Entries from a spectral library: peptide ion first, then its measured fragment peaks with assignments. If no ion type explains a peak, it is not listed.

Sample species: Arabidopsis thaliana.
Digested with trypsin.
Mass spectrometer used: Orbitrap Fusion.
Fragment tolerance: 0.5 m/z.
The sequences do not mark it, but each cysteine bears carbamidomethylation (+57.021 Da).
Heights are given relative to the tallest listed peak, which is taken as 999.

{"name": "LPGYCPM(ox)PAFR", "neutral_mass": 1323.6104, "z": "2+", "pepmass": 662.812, "msms": [[136.14,97,"imm. Y"],[175.27,92,"y1"],[183.24,105,"a2"],[211.24,89,"b2"],[268.22,52,"b3"],[490.33,75,"y4"],[529.49,62,"y8²⁺"],[591.33,90,"b5"],[606.57,999,"y10²⁺"],[670.45,130,"b6-H2O"],[734.48,305,"y6"],[735.43,98,"y6 13C"],[894.49,174,"y7"],[895.49,102,"y7 13C"],[904.53,35,"a8"],[1057.56,59,"y8"],[1114.58,197,"y9"],[1115.63,118,"y9 13C"],[1211.66,28,"y10"],[1212.68,24,"y10 13C"]]}
Confidence: 99%

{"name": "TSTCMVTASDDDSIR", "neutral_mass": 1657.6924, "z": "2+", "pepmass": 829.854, "msms": [[157.21,44,"y1-H2O"],[171.07,27,"b2-H2O"],[175.20,45,"y1"],[189.05,36,"b2"],[262.11,84,"a3"],[272.22,77,"b3-H2O"],[288.10,29,"y2"],[375.26,96,"y3"],[432.24,61,"b4-H2O"],[450.17,42,"b4"],[472.20,43,"y4-H2O"],[490.27,82,"y4"],[563.29,79,"b5-H2O"],[581.28,85,"b5"],[605.34,69,"y5"],[662.28,60,"b6-H2O"],[680.34,58,"b6"],[720.33,83,"y6"],[727.09,104,"y13-H2O²⁺"],[807.39,323,"y7"],[808.47,135,"y7 13C"],[878.40,336,"y8"],[879.39,149,"y8 13C"],[939.44,31,"b9"],[961.51,37,"y9-H2O"],[979.45,999,"y9"],[980.47,396,"y9 13C"],[1060.56,21,"y10-H2O"],[1078.55,453,"y10"],[1079.51,232,"y10 13C"],[1209.60,220,"y11"],[1210.57,175,"y11 13C"],[1369.63,72,"y12"],[1370.68,55,"y12 13C"],[1470.64,29,"y13"],[1471.72,15,"y13 13C"]]}
Confidence: 99%

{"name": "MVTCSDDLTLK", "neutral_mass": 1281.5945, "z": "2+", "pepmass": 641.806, "msms": [[129.14,236,"y1-H2O"],[147.14,198,"y1"],[203.16,989,"a2"],[231.17,387,"b2"],[260.18,110,"y2"],[332.19,119,"b3"],[361.33,86,"y3"],[474.38,105,"y4"],[476.29,112,"y8²⁺"],[526.81,299,"y9²⁺"],[567.40,178,"y10-H2O²⁺"],[632.62,357,"precursor-H2O²⁺"],[704.45,106,"y6"],[705.45,61,"y6 13C"],[791.48,343,"y7"],[792.45,170,"y7 13C"],[951.50,270,"y8"],[952.55,137,"y8 13C"],[1005.50,82,"b9-H2O"],[1006.53,51,"b9-H2O 13C"],[1052.53,999,"y9"],[1053.53,508,"y9 13C"],[1136.56,22,"b10"],[1151.66,65,"y10"]]}
Confidence: 99%

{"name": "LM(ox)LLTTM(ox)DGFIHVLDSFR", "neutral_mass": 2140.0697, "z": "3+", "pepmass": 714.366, "msms": [[175.25,93,"y1"],[233.19,55,"a2"],[244.11,120,"b2-NH3 or b4²⁺"],[261.17,767,"b2"],[356.26,55,"b3-H2O"],[374.19,478,"b3"],[375.23,138,"b3 13C"],[409.25,185,"y3"],[437.40,119,"y7²⁺"],[487.34,110,"b4"],[524.33,112,"y4"],[595.72,114,"y10²⁺"],[637.39,143,"y5"],[708.43,161,"precursor-H2O³⁺"],[727.04,143,"y12²⁺"],[777.48,330,"y13²⁺"],[828.14,966,"y14²⁺"],[873.50,198,"y7"],[884.71,650,"y15²⁺"],[932.22,153,"y16-H2O²⁺"],[941.26,999,"y16²⁺"],[1014.78,49,"y17²⁺"],[1190.62,103,"y10"],[1191.68,53,"y10 13C"],[1305.72,54,"y11"],[1306.76,53,"y11 13C"]]}
Confidence: 99%

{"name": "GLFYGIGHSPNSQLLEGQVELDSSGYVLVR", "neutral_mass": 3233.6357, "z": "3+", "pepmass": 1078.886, "msms": [[136.08,110,"imm. Y"],[175.15,215,"y1"],[274.34,135,"y2"],[318.26,159,"b3"],[387.35,271,"y3"],[486.40,151,"y4"],[623.43,116,"a6"],[679.97,285,"b13²⁺"],[706.51,256,"y6"],[736.40,172,"b14²⁺"],[793.37,373,"b15²⁺ or y7"],[857.76,213,"b16²⁺"],[880.64,346,"y8"],[881.67,248,"y8 13C"],[995.59,521,"y9"],[996.59,240,"y9 13C"],[999.83,468,"b19²⁺"],[1073.31,296,"precursor-H2O³⁺"],[1108.74,405,"y10"],[1109.79,235,"y10 13C"],[1237.74,999,"y11"],[1238.74,674,"y11 13C"],[1336.83,412,"y12"],[1337.79,316,"y12 13C"],[1471.85,217,"b14"],[1472.92,153,"b14 13C"],[1521.98,177,"y14 or b29-H2O²⁺"]]}
Confidence: 99%